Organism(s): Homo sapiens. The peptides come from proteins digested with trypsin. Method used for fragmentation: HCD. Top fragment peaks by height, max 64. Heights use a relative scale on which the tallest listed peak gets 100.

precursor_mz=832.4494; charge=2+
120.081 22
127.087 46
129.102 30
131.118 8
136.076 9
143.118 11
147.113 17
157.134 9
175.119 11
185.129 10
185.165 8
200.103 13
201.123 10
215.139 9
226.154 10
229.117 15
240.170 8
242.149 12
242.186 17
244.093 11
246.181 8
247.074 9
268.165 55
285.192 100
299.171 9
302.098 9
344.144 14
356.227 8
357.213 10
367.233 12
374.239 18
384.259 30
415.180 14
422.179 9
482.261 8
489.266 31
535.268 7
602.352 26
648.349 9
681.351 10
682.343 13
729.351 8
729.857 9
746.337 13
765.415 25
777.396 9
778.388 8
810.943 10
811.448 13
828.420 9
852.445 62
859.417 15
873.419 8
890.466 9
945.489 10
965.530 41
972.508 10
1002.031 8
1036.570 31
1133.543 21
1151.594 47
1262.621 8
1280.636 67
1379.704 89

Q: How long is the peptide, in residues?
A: Residue count: 14.

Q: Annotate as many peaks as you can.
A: y1 (147.113), y2 (246.181), y3 (374.239), y4 (489.266), y5 (602.352), y6 (765.415), y7 (852.445), y8 (965.530), y9 (1036.570), y10 (1151.594), y11 (1280.636), y12 (1379.704), b2 (285.192), b3 (384.259), y3-H2O (356.227), y3-NH3 (357.213), y11-H2O (1262.621), b2-NH3 (268.165), b3-NH3 (367.233), b6-H2O (681.351), b6-NH3 (682.343), a1 (129.102), int. AL-CO (157.134), int. AL (185.129), int. LS (201.123), int. VE (229.117), int. DQ (244.093), int. VED (344.144), int. VEDA (415.180), imm Y (136.076)

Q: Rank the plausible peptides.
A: [Carbamyl]-LKVEDALSYLDQVK, very likely, 95%

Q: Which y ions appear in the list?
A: y1, y2, y3, y4, y5, y6, y7, y8, y9, y10, y11 and y12.

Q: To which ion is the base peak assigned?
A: The annotation at m/z 285.192 is b2, which stands for the first 2 residues (LK), charge 1+.

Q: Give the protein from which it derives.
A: Paired amphipathic helix protein Sin3a (SIN3A, Q96ST3), residues 121 to 134.

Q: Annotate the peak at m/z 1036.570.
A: That peak, m/z 1036.570, is y9: the last 9 residues (ALSYLDQVK), charge 1+.